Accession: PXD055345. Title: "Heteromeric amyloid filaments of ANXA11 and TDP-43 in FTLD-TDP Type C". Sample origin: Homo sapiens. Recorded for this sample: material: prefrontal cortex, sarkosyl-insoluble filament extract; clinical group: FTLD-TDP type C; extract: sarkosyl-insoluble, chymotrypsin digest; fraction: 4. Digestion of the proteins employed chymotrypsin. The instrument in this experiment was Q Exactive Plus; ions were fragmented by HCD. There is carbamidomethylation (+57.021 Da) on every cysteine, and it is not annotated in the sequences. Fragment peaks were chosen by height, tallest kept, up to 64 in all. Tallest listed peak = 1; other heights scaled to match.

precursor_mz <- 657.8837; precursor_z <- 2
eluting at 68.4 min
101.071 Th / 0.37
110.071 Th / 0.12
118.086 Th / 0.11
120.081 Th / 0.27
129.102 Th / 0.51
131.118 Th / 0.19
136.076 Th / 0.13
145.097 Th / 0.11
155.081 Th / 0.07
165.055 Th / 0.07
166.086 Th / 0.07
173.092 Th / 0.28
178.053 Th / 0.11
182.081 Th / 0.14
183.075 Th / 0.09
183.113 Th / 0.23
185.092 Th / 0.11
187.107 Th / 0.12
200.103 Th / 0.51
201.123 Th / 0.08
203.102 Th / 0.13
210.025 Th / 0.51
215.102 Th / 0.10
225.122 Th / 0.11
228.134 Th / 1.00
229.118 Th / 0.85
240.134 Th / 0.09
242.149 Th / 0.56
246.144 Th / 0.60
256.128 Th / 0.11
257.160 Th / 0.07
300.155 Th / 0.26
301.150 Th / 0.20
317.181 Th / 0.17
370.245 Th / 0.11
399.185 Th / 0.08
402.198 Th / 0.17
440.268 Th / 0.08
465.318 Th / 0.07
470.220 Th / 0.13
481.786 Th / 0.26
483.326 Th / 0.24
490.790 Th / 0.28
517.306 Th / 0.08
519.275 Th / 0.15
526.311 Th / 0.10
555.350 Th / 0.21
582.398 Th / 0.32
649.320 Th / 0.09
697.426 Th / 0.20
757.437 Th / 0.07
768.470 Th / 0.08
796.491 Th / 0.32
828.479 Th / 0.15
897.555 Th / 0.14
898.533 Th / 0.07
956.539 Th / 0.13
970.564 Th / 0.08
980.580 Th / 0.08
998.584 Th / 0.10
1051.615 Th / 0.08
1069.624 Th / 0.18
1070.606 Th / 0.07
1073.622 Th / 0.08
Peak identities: y2-H2O = 228.134 | y2-NH3 = 229.118 | y2 = 246.144 | b2 = 242.149 | AQ internal = 200.103 | immonium Q = 101.071 | b5 = 582.398 | b7 = 796.491 | b9-H2O++ = 490.790 | TA internal = 173.092 | y3-NH3 = 300.155 | b4 = 483.326 | VT-H2O internal = 183.113 | b6 = 697.426 | TAQ internal = 301.150 | b10 = 1069.624 | TTAQ internal = 402.198 | y3 = 317.181 | y5 = 519.275 | TT internal = 203.102 | VD-CO internal = 187.107 | b3 = 370.245 | b2-NH3 = 225.122 | TA-CO internal = 145.097 | TT-H2O internal = 185.092 | y1 = 118.086 | b10-H2O++ = 526.311 | b9 = 998.584 | VD internal = 215.102 | VT internal = 201.123 | y10 = 1073.622 | b9-H2O = 980.580 | b10-H2O = 1051.615 | b8-H2O++ = 440.268 | TA-H2O internal = 155.081 | b4-H2O = 465.318 | QK internal = 257.160
Call: IQKLVDVTTAQV
Estimated probability: 99%
Mods: none
Elemental formula: C58H103N15O19
Protein's organism: Homo sapiens
Neutral mass: 1313.753 Da
Termini: one end was not made by the enzyme
Residues the ladder does not order: I1-Q2